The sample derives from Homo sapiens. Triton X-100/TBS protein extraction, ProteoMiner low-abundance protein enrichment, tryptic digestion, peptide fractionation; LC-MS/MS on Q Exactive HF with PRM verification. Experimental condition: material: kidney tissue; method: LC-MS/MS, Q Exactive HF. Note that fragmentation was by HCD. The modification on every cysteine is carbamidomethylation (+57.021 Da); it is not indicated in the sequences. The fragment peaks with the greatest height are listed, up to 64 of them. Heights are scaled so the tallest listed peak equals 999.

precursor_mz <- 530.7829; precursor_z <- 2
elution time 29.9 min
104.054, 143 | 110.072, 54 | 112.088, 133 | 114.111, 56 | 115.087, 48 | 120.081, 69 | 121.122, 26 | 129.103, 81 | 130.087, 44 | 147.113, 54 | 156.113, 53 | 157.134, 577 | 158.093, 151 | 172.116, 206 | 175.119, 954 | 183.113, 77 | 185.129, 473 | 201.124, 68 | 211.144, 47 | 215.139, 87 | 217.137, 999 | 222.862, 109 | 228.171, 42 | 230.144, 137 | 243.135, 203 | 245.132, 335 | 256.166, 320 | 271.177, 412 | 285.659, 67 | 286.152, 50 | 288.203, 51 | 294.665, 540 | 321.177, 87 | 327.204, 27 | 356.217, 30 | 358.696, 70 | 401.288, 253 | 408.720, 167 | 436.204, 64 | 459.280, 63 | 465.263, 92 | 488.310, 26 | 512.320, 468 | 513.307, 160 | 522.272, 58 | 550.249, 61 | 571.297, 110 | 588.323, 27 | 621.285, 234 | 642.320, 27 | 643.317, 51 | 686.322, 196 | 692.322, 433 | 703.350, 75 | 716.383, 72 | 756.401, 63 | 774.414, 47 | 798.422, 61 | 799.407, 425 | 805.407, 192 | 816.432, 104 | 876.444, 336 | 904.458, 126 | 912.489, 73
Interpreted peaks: 147.11 is y1 +K, 321.18 is y3 +SS, 436.20 is y4 +D, 550.25 is y5 +N, 621.29 is y6 +A, 692.32 is y7 +A, 805.41 is y8 +L, 876.44 is y9 +A, 185.13 is b2 +AL, 256.17 is b3 +A, 129.10 is y1-H2O, 130.09 is y1-NH3, 157.13 is a2, 228.17 is a3, 522.27 is p-NH3^2+, 327.20 is int ALAA
Best match: ALALAANDSSK
Probability: 99%
Could also be: none found
PTMs: none
Precursor error: -4.5 ppm
Explained intensity: 28%
Bond coverage: 8 of 10
Stretches of unproven order: A1-L2